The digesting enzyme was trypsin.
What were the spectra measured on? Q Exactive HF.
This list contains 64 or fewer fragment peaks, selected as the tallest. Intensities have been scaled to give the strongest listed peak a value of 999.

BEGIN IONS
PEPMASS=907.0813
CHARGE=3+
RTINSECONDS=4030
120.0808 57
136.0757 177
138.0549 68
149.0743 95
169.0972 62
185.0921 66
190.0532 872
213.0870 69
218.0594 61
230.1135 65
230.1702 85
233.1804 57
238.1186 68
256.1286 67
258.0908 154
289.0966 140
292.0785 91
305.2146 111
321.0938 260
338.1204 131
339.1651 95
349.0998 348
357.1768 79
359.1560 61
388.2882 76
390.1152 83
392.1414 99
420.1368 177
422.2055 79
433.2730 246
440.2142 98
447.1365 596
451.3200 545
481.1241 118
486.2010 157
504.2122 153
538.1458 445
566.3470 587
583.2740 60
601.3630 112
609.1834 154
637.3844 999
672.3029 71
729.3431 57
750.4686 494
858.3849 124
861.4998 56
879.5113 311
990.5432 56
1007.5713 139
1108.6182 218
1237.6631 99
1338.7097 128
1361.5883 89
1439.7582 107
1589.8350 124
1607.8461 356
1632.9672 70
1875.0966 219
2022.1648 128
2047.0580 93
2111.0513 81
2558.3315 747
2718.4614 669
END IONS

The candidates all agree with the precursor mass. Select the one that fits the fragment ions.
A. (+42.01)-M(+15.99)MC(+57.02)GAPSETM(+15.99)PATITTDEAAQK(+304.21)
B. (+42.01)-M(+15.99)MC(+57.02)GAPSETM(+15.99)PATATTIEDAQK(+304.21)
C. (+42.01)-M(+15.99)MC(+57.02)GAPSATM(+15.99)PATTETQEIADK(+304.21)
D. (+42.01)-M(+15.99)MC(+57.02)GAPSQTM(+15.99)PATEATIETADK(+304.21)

C, (+42.01)-M(+15.99)MC(+57.02)GAPSATM(+15.99)PATTETQEIADK(+304.21).

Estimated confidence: 95%
What each peak is:
m/z 169.0972: int. AP
m/z 185.0921: int. PS
m/z 190.0532: b1
m/z 218.0594: int. C(+57.02)G
m/z 230.1135: int. TQ
m/z 238.1186: int. APS-H2O
m/z 256.1286: int. APS
m/z 289.0966: int. C(+57.02)GA
m/z 292.0785: int. MC(+57.02)
m/z 305.2146: cleaved tag
m/z 321.0938: b2
m/z 349.0998: int. MC(+57.02)G
m/z 357.1768: int. PSAT
m/z 359.1560: int. ETQ
m/z 420.1368: int. MC(+57.02)GA
m/z 451.3200: y1
m/z 481.1241: b3
m/z 504.2122: int. PSATM(+15.99)
m/z 538.1458: b4
m/z 566.3470: y2
m/z 609.1834: b5
m/z 637.3844: y3
m/z 750.4686: y4
m/z 861.4998: y5-H2O
m/z 879.5113: y5
m/z 990.5432: y6-NH3
m/z 1007.5713: y6
m/z 1108.6182: y7
m/z 1237.6631: y8
m/z 1338.7097: y9
m/z 1439.7582: y10
m/z 1589.8350: y12-H2O
m/z 1607.8461: y12
m/z 2047.0580: y17-CH4SO
m/z 2111.0513: y17